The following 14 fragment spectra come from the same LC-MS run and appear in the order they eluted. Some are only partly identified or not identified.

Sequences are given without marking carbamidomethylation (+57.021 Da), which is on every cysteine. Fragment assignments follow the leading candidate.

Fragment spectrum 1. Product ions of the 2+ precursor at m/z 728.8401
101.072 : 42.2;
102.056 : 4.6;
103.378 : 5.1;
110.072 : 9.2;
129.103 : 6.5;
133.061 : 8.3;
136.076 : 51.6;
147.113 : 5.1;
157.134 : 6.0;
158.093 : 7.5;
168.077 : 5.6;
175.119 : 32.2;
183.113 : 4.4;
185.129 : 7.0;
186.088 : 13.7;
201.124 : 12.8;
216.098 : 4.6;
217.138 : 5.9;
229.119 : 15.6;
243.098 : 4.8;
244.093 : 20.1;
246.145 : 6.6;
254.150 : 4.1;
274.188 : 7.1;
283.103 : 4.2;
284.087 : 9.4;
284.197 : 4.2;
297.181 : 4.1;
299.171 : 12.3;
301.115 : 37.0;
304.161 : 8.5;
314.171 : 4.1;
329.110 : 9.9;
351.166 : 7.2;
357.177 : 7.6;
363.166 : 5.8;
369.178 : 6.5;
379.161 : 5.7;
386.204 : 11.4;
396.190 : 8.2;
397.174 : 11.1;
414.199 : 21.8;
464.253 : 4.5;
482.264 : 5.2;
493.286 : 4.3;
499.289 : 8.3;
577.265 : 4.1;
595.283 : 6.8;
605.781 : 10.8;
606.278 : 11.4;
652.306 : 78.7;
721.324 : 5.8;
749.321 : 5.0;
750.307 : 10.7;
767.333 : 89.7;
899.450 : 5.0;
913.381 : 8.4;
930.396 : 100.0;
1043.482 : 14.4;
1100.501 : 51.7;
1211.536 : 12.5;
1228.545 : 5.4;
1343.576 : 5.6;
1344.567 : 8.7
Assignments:
175.119  y(1) +R
304.161  y(2) +E
595.283  y(4) +YQ
652.306  y(5) +G
767.333  y(6) +N[+0.9840]
930.396  y(7) +Y
1043.482  y(8) +L
1100.501  y(9) +G
1343.576  y(11) +DQ
229.119  b(2) +ID
357.177  b(3) +Q
414.199  b(4) +G
158.093  y(1)-NH3
749.321  y(6)-H2O
750.307  y(6)-NH3
1211.536  y(10)-NH3
605.781  y(10)-H2O++
396.190  b(4)-H2O
397.174  b(4)-NH3
201.124  a(2)
386.204  a(4)
186.088  int(QG)
216.098  int(DQ-CO)
244.093  int(DQ)
299.171  int(QGL)
301.115  int(DQG)
101.072  Q immonium
102.056  E immonium
136.076  Y immonium
606.278  y(10)-H2O++ isotope
Suggested sequence: IDQGLYN[+0.9840]GYQER
Estimated probability: 99%
Not ruled out: none in contention
Modified residues: deamidation on N7
Chemical formula: C63H93N17O23

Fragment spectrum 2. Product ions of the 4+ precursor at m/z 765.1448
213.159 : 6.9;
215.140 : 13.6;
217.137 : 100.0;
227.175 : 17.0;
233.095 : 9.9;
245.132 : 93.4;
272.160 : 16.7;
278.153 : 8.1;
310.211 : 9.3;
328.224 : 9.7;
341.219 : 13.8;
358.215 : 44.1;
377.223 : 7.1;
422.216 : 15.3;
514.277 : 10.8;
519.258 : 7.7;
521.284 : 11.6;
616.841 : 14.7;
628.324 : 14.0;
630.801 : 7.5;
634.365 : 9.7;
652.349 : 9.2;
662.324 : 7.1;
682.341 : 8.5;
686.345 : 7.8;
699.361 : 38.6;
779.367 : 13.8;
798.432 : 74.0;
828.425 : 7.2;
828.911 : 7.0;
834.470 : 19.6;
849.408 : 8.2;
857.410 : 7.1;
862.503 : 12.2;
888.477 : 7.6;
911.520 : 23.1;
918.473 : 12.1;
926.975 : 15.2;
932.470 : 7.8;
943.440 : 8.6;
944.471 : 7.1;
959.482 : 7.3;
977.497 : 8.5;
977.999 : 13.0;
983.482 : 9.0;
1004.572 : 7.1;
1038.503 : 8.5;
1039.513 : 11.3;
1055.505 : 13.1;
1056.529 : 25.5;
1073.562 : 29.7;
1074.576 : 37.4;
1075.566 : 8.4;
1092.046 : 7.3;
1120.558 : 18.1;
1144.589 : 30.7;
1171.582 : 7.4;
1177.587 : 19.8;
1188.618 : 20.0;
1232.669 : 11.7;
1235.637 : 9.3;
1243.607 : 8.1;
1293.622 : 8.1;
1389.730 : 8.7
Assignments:
278.153  y(2) +MK
377.223  y(3) +V
514.277  y(4) +H
628.324  y(5) +N
699.361  y(6) +A
798.432  y(7) +V
911.520  y(8) +I
1074.576  y(9) +Y
1188.618  y(10) +N
926.975  y(16)++
977.497  y(17)++ +T
1056.529  y(19)++ +GT
1092.046  y(20)++ +A
1120.558  y(21)++ +G
1177.587  y(22)++ +N
1293.622  y(24)++ +TM
245.132  b(2) +IM
358.215  b(3) +L
682.341  y(6)-NH3
1171.582  y(10)-NH3
983.482  b(19)-NH3++
217.137  a(2)
213.159  int(IV)
215.140  int(LT)
227.175  int(LL)
233.095  int(TM)
310.211  int(LLT-H2O)
328.224  int(LLT)
422.216  int(VANH)
977.999  y(17)++ isotope
Suggested sequence: IMLLTMNGAGTTPTHETVNYIVANHVMK as its M+1 isotope
Estimated probability: 98%
Not ruled out: none in contention
Modified residues: none
Chemical formula: C133H218N36O40S3

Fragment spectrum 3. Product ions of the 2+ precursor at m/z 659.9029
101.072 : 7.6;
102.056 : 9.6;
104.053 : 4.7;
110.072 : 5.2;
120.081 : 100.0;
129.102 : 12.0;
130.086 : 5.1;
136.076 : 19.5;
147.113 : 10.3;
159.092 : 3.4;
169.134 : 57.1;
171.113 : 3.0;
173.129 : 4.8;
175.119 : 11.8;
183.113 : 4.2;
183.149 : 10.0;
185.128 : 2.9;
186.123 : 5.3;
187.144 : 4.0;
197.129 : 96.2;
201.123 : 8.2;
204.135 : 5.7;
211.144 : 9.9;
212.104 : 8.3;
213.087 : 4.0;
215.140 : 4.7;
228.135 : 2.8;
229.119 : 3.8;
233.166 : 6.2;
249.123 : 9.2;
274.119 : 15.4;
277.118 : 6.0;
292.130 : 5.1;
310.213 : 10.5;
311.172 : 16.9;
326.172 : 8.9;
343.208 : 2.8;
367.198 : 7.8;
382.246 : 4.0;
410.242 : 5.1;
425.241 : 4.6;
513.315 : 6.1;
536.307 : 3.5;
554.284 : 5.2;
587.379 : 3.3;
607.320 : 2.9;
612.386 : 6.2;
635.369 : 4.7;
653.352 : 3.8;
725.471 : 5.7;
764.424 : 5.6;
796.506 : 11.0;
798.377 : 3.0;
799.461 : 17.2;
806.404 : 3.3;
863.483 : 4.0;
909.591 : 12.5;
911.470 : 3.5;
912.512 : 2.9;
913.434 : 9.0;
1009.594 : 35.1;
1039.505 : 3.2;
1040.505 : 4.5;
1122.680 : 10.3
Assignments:
147.113  y(1) +K
587.379  y(5)
799.461  y(7) +PD
1009.594  y(9) +PL
1122.680  y(10) +I
197.129  b(2) +PV
310.213  b(3) +I
129.102  y(1)-H2O
130.086  y(1)-NH3
169.134  a(2)
326.172  int(LPD)
425.241  int(PDLV)
536.307  int(PLPDL)
554.284  int(PDLVE)
653.352  int(PDLVEV)
102.056  E immonium
Suggested sequence: PVIPLPDLVEVK
Estimated probability: 65%
Not ruled out: anything else (confidence 35%)

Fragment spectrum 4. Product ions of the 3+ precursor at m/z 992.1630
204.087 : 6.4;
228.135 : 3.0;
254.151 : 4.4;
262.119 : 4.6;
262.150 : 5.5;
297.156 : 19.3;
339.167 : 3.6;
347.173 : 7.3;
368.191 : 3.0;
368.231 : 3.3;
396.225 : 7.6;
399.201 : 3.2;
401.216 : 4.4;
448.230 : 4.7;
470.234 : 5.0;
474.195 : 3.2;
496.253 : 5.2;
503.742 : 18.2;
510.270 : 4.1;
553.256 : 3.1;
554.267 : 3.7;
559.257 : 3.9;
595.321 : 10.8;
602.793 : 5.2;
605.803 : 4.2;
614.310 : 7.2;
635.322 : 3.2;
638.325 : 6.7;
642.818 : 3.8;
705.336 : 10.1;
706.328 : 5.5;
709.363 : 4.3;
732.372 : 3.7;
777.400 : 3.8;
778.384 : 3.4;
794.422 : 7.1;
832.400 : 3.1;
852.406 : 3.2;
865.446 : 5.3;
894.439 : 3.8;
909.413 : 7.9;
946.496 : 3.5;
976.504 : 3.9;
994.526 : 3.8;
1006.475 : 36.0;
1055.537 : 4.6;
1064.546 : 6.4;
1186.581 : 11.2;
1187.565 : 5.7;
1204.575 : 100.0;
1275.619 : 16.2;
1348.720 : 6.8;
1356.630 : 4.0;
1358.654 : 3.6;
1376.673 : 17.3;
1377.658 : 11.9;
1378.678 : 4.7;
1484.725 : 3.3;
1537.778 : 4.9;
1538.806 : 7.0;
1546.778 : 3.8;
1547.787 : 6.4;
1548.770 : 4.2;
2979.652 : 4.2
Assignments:
262.150  y(2) +SR
448.230  y(3) +W
705.336  y(6) +GAE
852.406  y(7) +F
909.413  y(8) +G
1006.475  y(9) +P
503.742  y(9)++
554.267  y(10)++ +T
1204.575  y(11) +P
602.793  y(11)++
1275.619  y(12) +A
1376.673  y(13) +T
1546.778  y(15) +GL
297.156  b(3) +AQP
368.191  b(4) +A
496.253  b(5) +Q
595.321  b(6) +V
709.363  b(7) +N
894.439  b(9) +QG
1064.546  b(11) +VA
559.257  y(4)-H2O
1186.581  y(11)-H2O
1187.565  y(11)-NH3
1358.654  y(13)-H2O
1378.678  y(27)-NH3++
976.504  b(10)-NH3
228.135  int(QV)
262.119  int(NF)
396.225  int(PAQV)
399.201  int(VNQG)
470.234  int(QVNQ)
510.270  int(PAQVN)
638.325  int(PAQVNQ)
1547.787  y(15) isotope
Suggested sequence: AQPAQVNQGVATNFGLTAPTPGFGAEWSR as its M+2 isotope
Estimated probability: 80%
Not ruled out: AQPAQVNQGVATN[+0.9840]FGLTAPTPGFGAEWSR as its M+1 isotope (confidence 20%)

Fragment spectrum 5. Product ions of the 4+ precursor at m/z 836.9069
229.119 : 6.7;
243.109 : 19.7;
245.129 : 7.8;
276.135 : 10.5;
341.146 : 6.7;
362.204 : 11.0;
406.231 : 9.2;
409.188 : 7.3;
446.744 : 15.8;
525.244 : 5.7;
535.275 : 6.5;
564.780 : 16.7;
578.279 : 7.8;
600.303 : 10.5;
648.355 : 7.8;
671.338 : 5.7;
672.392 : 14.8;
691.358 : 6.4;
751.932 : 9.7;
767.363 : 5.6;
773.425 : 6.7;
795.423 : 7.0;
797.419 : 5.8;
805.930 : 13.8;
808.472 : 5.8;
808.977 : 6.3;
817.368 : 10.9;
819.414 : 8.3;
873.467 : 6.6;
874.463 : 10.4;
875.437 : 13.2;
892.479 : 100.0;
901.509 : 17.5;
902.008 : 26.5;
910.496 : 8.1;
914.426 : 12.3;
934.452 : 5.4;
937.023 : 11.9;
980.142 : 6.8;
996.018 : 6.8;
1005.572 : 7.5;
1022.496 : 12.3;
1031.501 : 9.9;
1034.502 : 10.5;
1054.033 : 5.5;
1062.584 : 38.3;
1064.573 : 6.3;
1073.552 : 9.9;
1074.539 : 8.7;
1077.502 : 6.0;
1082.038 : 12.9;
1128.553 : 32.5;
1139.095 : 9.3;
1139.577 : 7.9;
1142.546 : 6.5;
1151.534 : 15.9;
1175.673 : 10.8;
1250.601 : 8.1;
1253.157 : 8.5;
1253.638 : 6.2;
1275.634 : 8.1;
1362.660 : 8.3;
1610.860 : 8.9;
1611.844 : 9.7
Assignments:
362.204  y(4)
578.279  y(6) +TD
691.358  y(7) +L
819.414  y(8) +Q
934.452  y(9) +D
1031.501  y(10) +P
1128.553  y(11) +P
564.780  y(11)++
1275.634  y(12) +F
1362.660  y(13) +S
1142.546  y(21)++
1034.502  y(27)+++
243.109  b(2) +NQ
914.426  b(15)-NH3++
341.146  int(PDQ)
Suggested sequence: NQFQELYHNNIAQMLHSFPPDQLTDSGAK as its M+1 isotope
Estimated probability: 85%
Not ruled out: anything else (confidence 15%)
Modified residues: none
Chemical formula: C147H219N41O47S

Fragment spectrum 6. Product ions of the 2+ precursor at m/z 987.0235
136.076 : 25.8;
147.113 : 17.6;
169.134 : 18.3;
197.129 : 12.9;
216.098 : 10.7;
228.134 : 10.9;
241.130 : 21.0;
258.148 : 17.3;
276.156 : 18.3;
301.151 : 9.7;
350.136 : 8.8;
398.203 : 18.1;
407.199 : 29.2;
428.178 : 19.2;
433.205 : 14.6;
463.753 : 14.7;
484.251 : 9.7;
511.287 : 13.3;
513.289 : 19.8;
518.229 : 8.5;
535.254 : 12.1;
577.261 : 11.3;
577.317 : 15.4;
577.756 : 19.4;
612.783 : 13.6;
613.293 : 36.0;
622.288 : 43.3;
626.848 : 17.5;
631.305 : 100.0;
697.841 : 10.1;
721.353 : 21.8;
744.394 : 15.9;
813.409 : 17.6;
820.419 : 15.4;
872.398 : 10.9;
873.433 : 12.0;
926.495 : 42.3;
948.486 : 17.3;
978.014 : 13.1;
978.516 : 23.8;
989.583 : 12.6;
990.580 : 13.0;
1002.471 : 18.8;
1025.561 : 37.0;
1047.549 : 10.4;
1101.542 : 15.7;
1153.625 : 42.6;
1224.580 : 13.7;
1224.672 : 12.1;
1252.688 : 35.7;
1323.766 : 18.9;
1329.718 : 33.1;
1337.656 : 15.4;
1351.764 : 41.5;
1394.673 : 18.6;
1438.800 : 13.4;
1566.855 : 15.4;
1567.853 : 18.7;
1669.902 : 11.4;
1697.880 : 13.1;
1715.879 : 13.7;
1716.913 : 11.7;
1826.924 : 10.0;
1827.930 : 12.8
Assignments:
147.113  y(1) +K
276.156  y(2) +E
407.199  y(3) +M
535.254  y(4) +Q
622.288  y(5) +S
721.353  y(6) +V
820.419  y(7) +V
948.486  y(8) +Q
1047.549  y(9) +V
1715.879  y(15)
484.251  b(4)
613.293  b(5) +E
813.409  b(7) +SL
926.495  b(8) +L
463.753  b(8)++
1025.561  b(9) +V
513.289  b(9)++
1153.625  b(10) +Q
577.317  b(10)++
1252.688  b(11) +V
626.848  b(11)++
1351.764  b(12) +V
1438.800  b(13) +S
1566.855  b(14) +Q
1697.880  b(15) +M
1826.924  b(16) +E
258.148  y(2)-H2O
518.229  y(4)-NH3
241.130  b(2)-NH3
1323.766  a(12)
1669.902  a(15)
978.014  precursor-H2O++
978.516  precursor-NH3++
216.098  int(SQ)
228.134  int(VQ)
1567.853  b(14) isotope
1827.930  b(16) isotope
Suggested sequence: TRPEESLLVQVVSQMEK
Estimated probability: 99%
Not ruled out: none in contention
Modified residues: none
Chemical formula: C84H145N23O29S

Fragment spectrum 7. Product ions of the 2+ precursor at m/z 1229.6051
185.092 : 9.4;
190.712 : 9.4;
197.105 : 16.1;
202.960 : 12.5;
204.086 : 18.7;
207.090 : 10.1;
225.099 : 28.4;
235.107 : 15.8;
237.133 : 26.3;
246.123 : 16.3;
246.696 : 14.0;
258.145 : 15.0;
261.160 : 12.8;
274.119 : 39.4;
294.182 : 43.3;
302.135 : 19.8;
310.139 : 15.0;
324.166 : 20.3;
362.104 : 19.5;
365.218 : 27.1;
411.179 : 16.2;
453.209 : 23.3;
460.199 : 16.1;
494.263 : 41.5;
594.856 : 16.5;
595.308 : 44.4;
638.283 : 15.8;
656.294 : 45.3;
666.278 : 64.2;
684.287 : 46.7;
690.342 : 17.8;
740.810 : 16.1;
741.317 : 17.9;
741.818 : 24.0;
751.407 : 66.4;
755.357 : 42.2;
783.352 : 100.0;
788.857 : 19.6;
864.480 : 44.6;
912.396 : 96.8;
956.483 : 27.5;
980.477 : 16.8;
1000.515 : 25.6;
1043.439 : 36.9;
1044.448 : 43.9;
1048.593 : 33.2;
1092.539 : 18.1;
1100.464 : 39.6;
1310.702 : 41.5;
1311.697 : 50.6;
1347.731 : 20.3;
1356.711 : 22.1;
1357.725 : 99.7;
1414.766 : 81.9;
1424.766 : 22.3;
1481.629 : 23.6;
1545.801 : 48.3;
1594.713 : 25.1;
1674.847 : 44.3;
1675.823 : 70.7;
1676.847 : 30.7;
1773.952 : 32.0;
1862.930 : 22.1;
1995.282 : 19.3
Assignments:
294.182  y(2) +FK
365.218  y(3) +A
494.263  y(4) +E
595.308  y(5) +T
751.407  y(7) +GV
864.480  y(8) +L
1048.593  y(10) +AI
1357.725  y(13) +PPD
1414.766  y(14) +G
1545.801  y(15) +M
1674.847  y(16) +E
1092.539  y(20)++
274.119  b(2) +SW
460.199  b(3) +W
684.287  b(5) +SH
783.352  b(6) +V
912.396  b(7) +E
1043.439  b(8) +M
1100.464  b(9) +G
740.810  b(13)++
666.278  b(5)-H2O
246.123  a(2)
656.294  a(5)
755.357  a(6)
197.105  int(SH-CO)
207.090  int(SH-H2O)
225.099  int(SH)
237.133  int(HV)
258.145  int(GVT)
302.135  int(TEA)
310.139  int(PPD)
324.166  int(SHV)
411.179  int(WSH)
453.209  int(SHVE)
741.317  b(13)++ isotope
741.818  b(13)++ 2nd isotope
1044.448  b(8) isotope
Suggested sequence: SWWSHVEMGPPDAILGVTEAFK as its M+1 isotope
Estimated probability: 99%
Not ruled out: none in contention
Modified residues: none
Chemical formula: C114H165N27O32S

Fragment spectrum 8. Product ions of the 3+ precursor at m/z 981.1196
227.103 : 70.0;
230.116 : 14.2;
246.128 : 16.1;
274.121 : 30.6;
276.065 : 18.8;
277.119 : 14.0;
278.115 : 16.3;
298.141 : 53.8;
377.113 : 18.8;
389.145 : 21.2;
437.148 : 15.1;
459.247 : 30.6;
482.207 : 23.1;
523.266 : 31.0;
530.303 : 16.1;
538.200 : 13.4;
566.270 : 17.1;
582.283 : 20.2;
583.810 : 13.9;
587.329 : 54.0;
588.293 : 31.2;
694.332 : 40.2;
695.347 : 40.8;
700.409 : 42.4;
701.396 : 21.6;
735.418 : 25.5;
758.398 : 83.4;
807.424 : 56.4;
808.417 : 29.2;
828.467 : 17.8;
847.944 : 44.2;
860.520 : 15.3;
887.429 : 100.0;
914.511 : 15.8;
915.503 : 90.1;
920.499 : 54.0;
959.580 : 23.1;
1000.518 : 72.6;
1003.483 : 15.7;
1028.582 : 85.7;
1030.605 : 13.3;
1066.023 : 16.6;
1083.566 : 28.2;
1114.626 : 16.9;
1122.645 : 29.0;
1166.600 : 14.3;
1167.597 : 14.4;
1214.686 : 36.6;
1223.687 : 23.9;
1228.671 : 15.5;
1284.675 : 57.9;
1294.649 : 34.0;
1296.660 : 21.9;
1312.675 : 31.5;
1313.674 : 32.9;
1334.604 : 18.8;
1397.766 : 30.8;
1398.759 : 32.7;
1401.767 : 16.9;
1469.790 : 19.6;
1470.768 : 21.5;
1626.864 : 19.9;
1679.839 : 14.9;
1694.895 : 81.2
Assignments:
459.247  y(3) +FHR
588.293  y(4) +E
758.398  y(6) +GI
887.429  y(7) +E
1000.518  y(8) +I
1284.675  y(11) +GNL
1397.766  y(12) +L
1694.895  y(15) +PEA
847.944  y(15)++
1066.023  y(18)++ +CFE
274.121  b(2) +LC
389.145  b(3) +D
246.128  a(2)
298.141  int(PEA)
377.113  int(CDT)
437.148  int(CFE)
538.200  int(TCFE)
1398.759  y(12) isotope
Suggested sequence: LCDTSMTCFEPEALGNLIEGIEFHR as its M+2 isotope
Estimated probability: 90%
Not ruled out: none in contention
Modified residues: only the fixed ones
Chemical formula: C126H195N33O42S3

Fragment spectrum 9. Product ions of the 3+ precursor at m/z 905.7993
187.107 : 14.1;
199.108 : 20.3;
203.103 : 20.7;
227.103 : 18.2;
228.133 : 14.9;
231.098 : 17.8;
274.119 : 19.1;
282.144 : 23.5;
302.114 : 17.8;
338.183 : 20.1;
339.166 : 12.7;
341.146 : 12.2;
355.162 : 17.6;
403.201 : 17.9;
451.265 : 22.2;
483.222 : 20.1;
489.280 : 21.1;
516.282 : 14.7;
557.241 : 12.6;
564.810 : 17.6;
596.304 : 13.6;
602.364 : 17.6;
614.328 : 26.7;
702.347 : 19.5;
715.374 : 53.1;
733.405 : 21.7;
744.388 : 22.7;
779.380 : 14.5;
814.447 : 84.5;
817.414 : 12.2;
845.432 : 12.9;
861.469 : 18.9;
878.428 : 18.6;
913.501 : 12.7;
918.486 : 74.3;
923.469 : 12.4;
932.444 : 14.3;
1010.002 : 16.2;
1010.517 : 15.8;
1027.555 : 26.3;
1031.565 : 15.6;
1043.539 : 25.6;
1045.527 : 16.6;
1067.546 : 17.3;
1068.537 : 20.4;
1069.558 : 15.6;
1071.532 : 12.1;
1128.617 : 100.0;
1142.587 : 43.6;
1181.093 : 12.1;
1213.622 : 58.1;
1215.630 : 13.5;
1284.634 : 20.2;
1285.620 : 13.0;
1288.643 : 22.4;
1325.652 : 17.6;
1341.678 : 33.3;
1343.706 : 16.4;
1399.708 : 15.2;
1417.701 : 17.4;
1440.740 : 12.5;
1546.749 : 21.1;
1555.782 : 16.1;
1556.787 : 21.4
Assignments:
338.183  y(2) +YR
451.265  y(3) +L
614.328  y(4) +Y
715.374  y(5) +T
814.447  y(6) +V
913.501  y(7) +V
1027.555  y(8) +N
1142.587  y(9) +D
1213.622  y(10) +A
1341.678  y(11) +Q
1440.740  y(12) +V
1555.782  y(13) +D
231.098  b(2) +TE
932.444  b(9)
1045.527  b(10) +L
1010.517  y(8)-NH3
918.486  y(16)-NH3++
203.103  a(2)
403.201  int(PSFA)
516.282  int(PSFAL)
1556.787  y(13) isotope
Suggested sequence: TEPTTPSFALLDVQADNVVTYLYR as its M+2 isotope
Estimated probability: 99%
Not ruled out: none in contention
Modified residues: none
Chemical formula: C123H189N29O40

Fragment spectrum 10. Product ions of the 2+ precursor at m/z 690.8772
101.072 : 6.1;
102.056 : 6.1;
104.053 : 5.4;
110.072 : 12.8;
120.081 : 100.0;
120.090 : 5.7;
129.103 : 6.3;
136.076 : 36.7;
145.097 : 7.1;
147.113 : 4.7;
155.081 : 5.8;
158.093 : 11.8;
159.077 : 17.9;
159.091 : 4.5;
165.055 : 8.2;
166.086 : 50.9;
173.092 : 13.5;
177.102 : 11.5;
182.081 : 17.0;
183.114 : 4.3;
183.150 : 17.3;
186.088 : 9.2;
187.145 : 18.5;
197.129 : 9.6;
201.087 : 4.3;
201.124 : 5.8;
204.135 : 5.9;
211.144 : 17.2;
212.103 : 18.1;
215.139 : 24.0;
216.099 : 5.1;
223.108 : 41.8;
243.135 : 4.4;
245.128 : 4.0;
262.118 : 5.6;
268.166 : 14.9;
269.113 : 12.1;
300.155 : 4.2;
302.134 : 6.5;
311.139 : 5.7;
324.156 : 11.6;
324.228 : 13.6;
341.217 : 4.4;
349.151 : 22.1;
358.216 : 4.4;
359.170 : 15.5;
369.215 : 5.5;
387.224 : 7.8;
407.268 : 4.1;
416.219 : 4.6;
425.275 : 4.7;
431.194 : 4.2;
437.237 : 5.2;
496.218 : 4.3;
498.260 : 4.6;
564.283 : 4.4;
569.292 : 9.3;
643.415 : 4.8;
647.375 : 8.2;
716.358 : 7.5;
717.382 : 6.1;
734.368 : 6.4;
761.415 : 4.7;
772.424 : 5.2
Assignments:
166.086  y(1) +F
223.108  y(2) +G
324.156  y(3) +T
437.237  y(4) +L
647.375  y(6) +PI
173.092  b(2) +AT
387.224  b(4) +IT
734.368  b(7) +AEF
155.081  b(2)-H2O
268.166  b(3)-H2O
369.215  b(4)-H2O
569.292  b(6)-H2O
716.358  b(7)-H2O
145.097  a(2)
302.134  int(TAE)
324.228  int(PIL)
358.216  int(FPI)
425.275  int(PILT)
102.056  E immonium
120.081  F immonium
Suggested sequence: ATITAEFPILTGF
Estimated probability: 99%
Not ruled out: none in contention
Modified residues: none
Chemical formula: C66H101N13O19

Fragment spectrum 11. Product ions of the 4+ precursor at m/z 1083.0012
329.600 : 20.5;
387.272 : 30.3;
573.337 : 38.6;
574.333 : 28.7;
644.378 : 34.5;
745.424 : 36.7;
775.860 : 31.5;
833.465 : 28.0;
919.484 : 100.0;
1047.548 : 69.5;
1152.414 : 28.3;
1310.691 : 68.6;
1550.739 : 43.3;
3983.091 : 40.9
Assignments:
387.272  y(3) +VLR
573.337  y(5) +GE
644.378  y(6) +A
745.424  y(7) +T
919.484  y(9) +SS
1047.548  y(10) +Q
775.860  b(14)++
Suggested sequence: AQDVHGNENNMINIQDSDFAVFEALDEDFQSSTAGEVLR as its M+3 isotope
Estimated probability: 60%
Not ruled out: anything else (confidence 40%)

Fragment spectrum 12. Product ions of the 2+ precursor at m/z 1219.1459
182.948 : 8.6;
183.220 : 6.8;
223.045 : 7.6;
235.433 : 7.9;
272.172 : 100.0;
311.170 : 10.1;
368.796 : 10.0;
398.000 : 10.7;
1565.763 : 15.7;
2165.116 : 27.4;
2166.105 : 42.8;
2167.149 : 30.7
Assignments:
272.172  y(2) +PR
2165.116  b(21)
2166.105  b(21) isotope
Suggested sequence: ALQRTILALHEGDSVDVASTSPR as its M+1 isotope
Estimated probability: 40%
Not ruled out: anything else (confidence 60%)

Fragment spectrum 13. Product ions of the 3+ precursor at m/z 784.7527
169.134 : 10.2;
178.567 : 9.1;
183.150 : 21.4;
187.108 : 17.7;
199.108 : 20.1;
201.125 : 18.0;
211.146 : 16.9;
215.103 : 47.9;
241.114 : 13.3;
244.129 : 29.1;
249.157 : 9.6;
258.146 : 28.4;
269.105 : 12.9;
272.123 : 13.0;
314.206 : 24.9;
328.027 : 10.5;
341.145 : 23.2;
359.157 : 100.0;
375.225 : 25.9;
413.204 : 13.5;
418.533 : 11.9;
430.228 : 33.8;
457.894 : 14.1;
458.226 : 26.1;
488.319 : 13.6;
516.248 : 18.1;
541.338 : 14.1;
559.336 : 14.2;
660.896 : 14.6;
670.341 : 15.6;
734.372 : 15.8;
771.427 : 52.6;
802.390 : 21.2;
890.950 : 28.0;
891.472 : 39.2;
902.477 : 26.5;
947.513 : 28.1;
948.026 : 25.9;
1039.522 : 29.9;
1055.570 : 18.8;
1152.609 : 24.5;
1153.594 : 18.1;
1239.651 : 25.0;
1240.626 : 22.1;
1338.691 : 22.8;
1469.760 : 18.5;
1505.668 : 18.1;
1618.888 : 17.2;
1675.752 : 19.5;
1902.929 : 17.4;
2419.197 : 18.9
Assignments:
375.225  y(3) +VEK
902.477  y(8)
1039.522  y(9) +H
1152.609  y(10) +L
1338.691  y(11) +W
734.372  y(12)++ +E
947.513  y(16)++
244.129  b(3) +SGV
359.157  b(4) +D
458.226  b(5) +V
771.427  b(8) +ISL
258.146  y(2)-H2O
541.338  y(5)-H2O
341.145  b(4)-H2O
430.228  a(5)
187.108  int(VD-CO)
201.125  int(IS)
215.103  int(VD)
241.114  int(HM-CO)
269.105  int(HM)
272.123  int(GVD)
314.206  int(ISL)
Suggested sequence: SGVDVISLLEWLHMPDAIVEK as its M+1 isotope
Estimated probability: 99%
Not ruled out: none in contention
Modified residues: none
Chemical formula: C107H171N25O32S

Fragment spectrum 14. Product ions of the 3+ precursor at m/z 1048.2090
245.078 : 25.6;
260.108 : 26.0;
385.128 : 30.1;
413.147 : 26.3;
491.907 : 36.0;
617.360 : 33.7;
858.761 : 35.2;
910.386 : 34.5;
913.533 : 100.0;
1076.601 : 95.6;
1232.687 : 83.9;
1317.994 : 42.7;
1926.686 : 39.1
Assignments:
913.533  y(8)
1076.601  y(9) +Y
1232.687  y(11) +GV
245.078  b(2) +DE
385.128  b(4)-H2O
Suggested sequence: DETGVTTEVITEFSEASLGVYPVINTIEK as its M+1 isotope
Estimated probability: 60%
Not ruled out: anything else (confidence 40%)

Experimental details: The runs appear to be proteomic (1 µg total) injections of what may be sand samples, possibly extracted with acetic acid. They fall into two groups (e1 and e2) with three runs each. Digestion protease: trypsin. Fragmentation was carried out by HCD.